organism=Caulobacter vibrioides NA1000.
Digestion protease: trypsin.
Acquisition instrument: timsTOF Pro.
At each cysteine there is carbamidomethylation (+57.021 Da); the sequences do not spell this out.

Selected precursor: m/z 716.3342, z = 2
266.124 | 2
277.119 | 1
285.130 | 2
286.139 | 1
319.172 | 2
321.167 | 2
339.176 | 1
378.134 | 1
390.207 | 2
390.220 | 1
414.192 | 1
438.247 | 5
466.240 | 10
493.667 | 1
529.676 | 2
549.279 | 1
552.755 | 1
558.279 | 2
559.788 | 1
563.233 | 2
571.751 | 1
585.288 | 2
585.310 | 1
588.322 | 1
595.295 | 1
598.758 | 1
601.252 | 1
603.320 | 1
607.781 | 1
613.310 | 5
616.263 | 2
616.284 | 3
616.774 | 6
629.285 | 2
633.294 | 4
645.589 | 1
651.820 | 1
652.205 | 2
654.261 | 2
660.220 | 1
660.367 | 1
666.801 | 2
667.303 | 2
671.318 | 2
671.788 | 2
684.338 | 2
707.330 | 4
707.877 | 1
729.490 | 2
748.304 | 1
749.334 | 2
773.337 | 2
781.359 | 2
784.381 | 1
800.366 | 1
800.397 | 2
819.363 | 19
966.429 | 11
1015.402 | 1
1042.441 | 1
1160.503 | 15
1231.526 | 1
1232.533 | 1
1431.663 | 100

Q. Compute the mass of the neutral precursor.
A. Take the m/z, subtract 1.00728, multiply what remains by 2, and you get 1430.654 Da.

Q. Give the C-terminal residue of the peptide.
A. That is arginine (R).

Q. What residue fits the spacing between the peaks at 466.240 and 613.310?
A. With a residue mass of 147.068, phenylalanine (F) matches the gap of 147.070.

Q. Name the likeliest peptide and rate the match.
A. VTAGHFADNEASGR (confidence 99%)

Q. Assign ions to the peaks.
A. 266.124 int(AGH) | 319.172 y3 | 390.207 y4 | 438.247 a5 | 466.240 b5 | 571.751 y11-H2O++ | 585.310 a6 | 595.295 b6-H2O | 613.310 b6 | 616.263 y6-NH3 | 616.284 y12++ | 629.285 b13++ | 633.294 y6 | 666.801 y13++ | 667.303 y13++ isotope | 684.338 b7 | 707.330 precursor-H2O++ | 781.359 b8-H2O | 819.363 y8 | 966.429 y9 | 1042.441 b10 | 1160.503 y11 | 1231.526 y12 | 1232.533 y12 isotope | 1431.663 precursor

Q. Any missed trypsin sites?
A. No, none.

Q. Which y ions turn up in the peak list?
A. y3, y4, y6, y8, y9, y11, y12 and y13.

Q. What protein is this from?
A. Acetyltransferase, GNAT family (CCNA_00319, A0A0H3C512), residues 130 to 143.